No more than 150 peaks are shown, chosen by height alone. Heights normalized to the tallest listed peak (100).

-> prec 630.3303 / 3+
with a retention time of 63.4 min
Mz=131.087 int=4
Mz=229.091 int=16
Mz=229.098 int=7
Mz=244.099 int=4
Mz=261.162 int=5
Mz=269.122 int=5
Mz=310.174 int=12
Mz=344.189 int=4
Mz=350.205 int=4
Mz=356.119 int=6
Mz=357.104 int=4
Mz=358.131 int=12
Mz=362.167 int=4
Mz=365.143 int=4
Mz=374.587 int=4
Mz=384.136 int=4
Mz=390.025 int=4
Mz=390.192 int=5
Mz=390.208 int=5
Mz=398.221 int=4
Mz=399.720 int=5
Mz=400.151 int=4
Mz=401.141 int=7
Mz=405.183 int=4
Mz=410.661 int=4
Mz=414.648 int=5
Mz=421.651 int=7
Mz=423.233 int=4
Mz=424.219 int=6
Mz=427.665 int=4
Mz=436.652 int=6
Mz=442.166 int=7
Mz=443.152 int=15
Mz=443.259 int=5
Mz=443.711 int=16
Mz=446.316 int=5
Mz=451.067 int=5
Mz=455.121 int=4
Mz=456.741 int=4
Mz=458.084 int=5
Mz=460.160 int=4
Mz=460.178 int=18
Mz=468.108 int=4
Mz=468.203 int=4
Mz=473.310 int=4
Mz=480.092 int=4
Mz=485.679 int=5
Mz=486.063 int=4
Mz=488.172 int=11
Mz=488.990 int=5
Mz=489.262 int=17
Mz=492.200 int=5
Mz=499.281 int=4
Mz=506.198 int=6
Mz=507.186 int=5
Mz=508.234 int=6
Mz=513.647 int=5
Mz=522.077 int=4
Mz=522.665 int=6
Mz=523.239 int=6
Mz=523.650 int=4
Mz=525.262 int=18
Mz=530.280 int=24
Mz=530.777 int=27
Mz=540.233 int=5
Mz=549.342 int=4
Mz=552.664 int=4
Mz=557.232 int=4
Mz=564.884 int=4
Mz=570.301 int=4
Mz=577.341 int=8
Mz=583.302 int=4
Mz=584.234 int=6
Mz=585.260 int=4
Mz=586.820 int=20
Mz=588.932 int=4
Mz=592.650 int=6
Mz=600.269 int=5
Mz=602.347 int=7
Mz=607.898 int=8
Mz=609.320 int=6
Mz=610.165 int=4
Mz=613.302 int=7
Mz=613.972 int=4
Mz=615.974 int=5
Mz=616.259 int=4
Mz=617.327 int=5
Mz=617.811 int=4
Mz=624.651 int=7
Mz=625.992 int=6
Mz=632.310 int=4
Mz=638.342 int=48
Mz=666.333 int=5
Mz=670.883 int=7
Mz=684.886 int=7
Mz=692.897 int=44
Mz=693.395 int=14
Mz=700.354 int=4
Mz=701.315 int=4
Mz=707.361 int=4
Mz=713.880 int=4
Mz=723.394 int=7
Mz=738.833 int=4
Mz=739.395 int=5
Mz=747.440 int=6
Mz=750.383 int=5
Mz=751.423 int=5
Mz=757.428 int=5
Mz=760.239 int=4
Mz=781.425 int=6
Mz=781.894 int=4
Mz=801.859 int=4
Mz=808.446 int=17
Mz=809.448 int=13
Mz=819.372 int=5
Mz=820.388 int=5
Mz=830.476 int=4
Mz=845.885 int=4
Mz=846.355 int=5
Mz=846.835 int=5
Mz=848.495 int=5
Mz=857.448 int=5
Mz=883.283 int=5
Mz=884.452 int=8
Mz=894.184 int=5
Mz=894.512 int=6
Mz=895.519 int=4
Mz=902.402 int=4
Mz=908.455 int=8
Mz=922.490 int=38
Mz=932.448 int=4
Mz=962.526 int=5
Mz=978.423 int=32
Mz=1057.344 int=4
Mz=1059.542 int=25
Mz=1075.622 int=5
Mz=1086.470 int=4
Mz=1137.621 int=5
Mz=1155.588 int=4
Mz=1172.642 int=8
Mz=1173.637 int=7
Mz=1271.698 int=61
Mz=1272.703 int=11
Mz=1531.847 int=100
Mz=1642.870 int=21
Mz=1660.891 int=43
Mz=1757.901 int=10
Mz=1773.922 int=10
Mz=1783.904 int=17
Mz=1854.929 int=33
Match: NNEFIVIHNGIITNYK (prob. 99%)
Modified residues: none
Mass error: -8.1 ppm
Matched intensity: 49%
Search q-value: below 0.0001
Neutral mass: 1887.969 Da
Residues whose order the peaks leave open: Y15-K16
Fragment matches: 1531.847: y(13), 1271.698: y(11), 638.342: y(5), 692.897: y(12)(2+), 1660.891: y(14), 922.490: y(8), 530.777: y(9)(2+) isotope, 1059.542: y(9), 530.280: y(9)(2+), 1642.870: y(14)-H2O, 586.820: y(10)(2+), 525.262: y(4), 808.446: y(7), 229.091: b(2), 693.395: y(12)(2+) isotope, 809.448: y(7) isotope, 310.174: y(2), 358.131: b(3), 488.172: b(4)-NH3, 1272.703: y(11) isotope, 1757.901: y(15)-NH3, 1172.642: y(10), 624.651: parent-NH3(3+), 1173.637: y(10) isotope, 424.219: y(3), 508.234: y(4)-NH3, 600.269: b(5)-H2O, 757.428: y(13)-H2O(2+), 751.423: y(6), 617.327: b(11)-H2O(2+), 617.811: b(11)-NH3(2+), 781.894: b(14)-NH3(2+), 473.310: int FIVI, 1155.588: y(10)-NH3

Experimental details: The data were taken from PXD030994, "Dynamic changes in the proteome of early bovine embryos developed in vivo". Sampled organism(s): Bos taurus. Proteins were subjected to digestion with trypsin. The instrument in this experiment was timsTOF Pro.